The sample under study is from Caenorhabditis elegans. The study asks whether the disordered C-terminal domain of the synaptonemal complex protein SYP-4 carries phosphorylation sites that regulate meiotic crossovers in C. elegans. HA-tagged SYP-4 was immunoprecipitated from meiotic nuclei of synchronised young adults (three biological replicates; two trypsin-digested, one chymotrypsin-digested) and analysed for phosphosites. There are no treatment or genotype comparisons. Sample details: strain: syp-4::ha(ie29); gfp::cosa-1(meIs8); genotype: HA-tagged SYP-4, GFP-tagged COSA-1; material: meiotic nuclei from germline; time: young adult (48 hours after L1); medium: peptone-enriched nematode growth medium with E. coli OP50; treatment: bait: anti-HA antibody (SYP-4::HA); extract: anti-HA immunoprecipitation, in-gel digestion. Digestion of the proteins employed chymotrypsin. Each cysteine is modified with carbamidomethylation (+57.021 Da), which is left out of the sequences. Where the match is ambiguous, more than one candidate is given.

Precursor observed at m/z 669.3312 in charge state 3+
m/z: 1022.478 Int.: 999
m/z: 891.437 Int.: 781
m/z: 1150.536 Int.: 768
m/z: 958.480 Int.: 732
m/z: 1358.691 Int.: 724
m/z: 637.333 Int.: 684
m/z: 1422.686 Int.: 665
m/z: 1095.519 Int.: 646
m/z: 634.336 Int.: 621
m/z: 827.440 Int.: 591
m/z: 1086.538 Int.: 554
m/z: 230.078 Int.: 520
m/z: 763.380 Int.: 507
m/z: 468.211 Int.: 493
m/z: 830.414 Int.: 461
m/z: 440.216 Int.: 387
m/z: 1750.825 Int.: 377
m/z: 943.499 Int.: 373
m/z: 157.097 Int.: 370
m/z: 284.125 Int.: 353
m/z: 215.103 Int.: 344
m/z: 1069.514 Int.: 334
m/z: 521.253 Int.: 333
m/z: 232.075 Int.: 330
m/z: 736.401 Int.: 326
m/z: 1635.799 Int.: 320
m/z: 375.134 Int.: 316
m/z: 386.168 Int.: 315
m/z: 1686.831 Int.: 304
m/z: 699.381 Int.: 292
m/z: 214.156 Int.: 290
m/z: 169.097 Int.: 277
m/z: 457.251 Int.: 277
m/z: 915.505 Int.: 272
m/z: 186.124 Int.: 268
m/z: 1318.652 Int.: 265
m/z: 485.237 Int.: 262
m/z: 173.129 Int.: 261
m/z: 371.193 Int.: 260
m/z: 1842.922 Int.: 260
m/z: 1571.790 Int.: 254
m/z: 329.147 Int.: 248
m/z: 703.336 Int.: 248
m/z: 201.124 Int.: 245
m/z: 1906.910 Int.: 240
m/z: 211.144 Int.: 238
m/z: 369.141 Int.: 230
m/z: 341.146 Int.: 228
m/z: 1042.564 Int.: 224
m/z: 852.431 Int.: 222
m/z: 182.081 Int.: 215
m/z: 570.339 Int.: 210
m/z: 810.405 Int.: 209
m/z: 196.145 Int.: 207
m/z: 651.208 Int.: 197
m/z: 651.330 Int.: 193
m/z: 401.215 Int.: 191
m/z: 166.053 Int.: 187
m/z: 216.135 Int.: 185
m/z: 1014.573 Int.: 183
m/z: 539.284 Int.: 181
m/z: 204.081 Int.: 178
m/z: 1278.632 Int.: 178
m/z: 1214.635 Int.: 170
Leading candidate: VGVDNVGSKQMQEIRQAM[Oxidation] - 0.99
Elemental formula: C81H140N26O29S2
Matched intensity: 56%
Bonds covered: 14 of 17
Source protein: Large ribosomal subunit protein uL10 (rplp-0, Q93572)
Location: 30-47
Taxon: Caenorhabditis elegans
Observed mass: 2004.972 Da
Termini: one end was not made by the enzyme
Peak annotations: 166.053 is y_1+, 521.253 is y_4+, 634.336 is y_5+, 763.380 is y_6+, 891.437 is y_7+, 1022.478 is y_8+, 1150.536 is y_9+, 1278.632 is y_10+, 1422.686 is y_12+, 1635.799 is y_14+, 1750.825 is y_15+, 1906.910 is y_17+, 157.097 is b_2+, 371.193 is b_4+, 485.237 is b_5+, 457.251 is y_4-CH4SO+, 570.339 is y_5-CH4SO+, 699.381 is y_6-CH4SO+, 827.440 is y_7-CH4SO+, 958.480 is y_8-CH4SO+, 1086.538 is y_9-CH4SO+, 1214.635 is y_10-CH4SO+, 1358.691 is y_12-CH4SO+, 703.336 is y_12-NH3++, 1571.790 is y_14-CH4SO+, 1686.831 is y_15-CH4SO+, 1842.922 is y_17-CH4SO+, 468.211 is b_5-NH3+, 329.147 is int VDN, 386.168 is int GVDN, 401.215 is int GSKQ